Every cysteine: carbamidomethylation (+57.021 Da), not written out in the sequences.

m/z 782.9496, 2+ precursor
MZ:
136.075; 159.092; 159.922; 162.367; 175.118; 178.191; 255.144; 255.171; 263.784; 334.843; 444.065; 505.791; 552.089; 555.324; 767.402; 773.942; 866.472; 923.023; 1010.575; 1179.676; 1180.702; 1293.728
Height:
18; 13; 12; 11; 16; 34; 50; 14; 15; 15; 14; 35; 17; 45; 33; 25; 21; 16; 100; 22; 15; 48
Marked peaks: {"175.118": "y1 +R", "1010.575": "y9", "505.791": "y9++", "255.171": "b2 +[Formyl]-IL", "555.324": "b5 +SGR", "1179.676": "b11", "1293.728": "b12 +N", "255.144": "y2-NH3", "773.942": "p-H2O++"}
Rank 1: [Formyl]-ILSGRPPLGFLNPR (confidence 0.35); or another sequence or form (confidence 0.65)
Measured neutral mass: 1563.885 Da

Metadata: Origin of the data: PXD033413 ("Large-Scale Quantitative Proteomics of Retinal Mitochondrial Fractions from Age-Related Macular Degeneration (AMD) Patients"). The sample material stems from Homo sapiens. Conditions of this sample: material: retinal pigment epithelium, organelle-enriched fraction; clinical group: no AMD (Minnesota Grading System stage 1). Proteins were cut into peptides with trypsin. Data acquired on Orbitrap Fusion Lumos.